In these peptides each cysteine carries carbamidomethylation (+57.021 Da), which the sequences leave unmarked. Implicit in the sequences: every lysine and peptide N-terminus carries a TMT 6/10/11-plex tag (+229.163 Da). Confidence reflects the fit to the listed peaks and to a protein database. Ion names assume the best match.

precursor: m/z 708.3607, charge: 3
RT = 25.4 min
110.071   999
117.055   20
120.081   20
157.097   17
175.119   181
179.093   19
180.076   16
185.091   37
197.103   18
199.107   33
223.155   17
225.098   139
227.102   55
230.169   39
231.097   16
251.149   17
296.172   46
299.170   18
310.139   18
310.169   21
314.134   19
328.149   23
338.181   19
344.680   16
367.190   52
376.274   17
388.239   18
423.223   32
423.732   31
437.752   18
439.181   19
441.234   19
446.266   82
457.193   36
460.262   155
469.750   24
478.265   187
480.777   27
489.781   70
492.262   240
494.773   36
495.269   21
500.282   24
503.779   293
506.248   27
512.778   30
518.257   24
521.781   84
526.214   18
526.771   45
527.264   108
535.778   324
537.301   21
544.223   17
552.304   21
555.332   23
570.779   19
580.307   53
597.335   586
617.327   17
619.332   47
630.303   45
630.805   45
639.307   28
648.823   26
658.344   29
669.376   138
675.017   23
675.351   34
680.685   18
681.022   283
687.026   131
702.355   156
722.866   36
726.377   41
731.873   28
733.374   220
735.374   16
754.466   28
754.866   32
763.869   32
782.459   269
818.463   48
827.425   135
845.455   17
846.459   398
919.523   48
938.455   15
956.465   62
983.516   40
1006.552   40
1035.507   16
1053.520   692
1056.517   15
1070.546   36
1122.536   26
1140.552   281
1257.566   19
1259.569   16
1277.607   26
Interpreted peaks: y1+ +R at 175.12, y4+ +PVE at 500.28, y5+ +P at 597.34, y5++ at 299.17, y6+ +E at 726.38, y7+ +T at 827.43, y8+ +E at 956.47, y9+ +P at 1053.52, y9++ at 527.26, y10+ +S at 1140.55, y10++ at 570.78, y11+ +H at 1277.61, y11++ at 639.31, b2+ +M[Oxidation]E at 506.25, b3+ +I at 619.33, b4+ +N at 733.37, b5+ +L at 846.46, b6+ +H at 983.52, b6++ at 492.26, b7+ +S at 1070.55, b7++ at 535.78, b9++ +PE at 648.82, b11++ +TE at 763.87, y5-NH3+ at 580.31, y8-H2O+ at 938.46, y9-H2O+ at 1035.51, y9-H2O++ at 518.26, y10-H2O+ at 1122.54, y11-H2O++ at 630.30, b3-CH4SO+ at 555.33, b4-CH4SO+ at 669.38, b5-CH4SO+ at 782.46, b6-CH4SO+ at 919.52, b7-CH4SO+ at 1006.55, b7-H2O++ at 526.77, b11-H2O++ at 754.87, a5+ at 818.46, precursor-CH4SO+++ at 687.03, precursor-H2O+++ at 702.36, internal-SP-CO at 157.10, internal-SP at 185.09, internal-HS-CO at 197.10, internal-PE-CO at 199.11, internal-LH-CO at 223.16, internal-HS at 225.10, internal-PE at 227.10, internal-ET at 231.10, internal-LH at 251.15, internal-PET-H2O at 310.14, internal-SPE at 314.13, internal-PET at 328.15, internal-LHS at 338.18, internal-EPPV at 423.22, internal-PETE at 457.19, H immonium at 110.07, whole tag at 230.17, y11-H2O++ M+1 at 630.81
Proposed peptide: M[Oxidation]EINLHSPETEPPVER, probability 0.99
Modified residues: oxidation on M1
Cleavages seen: 12 of 15
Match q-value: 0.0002
From protein: Uncharacterized protein (DQK91_07170, A0A6P1ZM83)
Residues: 1-16
Species: Oceanidesulfovibrio marinus

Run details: Sample origin: Oceanidesulfovibrio marinus. Cells lysed by sonication in 8 M urea; reduced, alkylated, trypsin digested; TMT labelled, pooled; high-pH reverse-phase fractionation; nanoLC-MS/MS on Q Exactive Plus, NSI positive mode, data-dependent acquisition. Sample details: run type: fraction series; strain: CS1; material: cells. Digested with trypsin. Spectra were recorded on Q Exactive Plus using HCD fragmentation.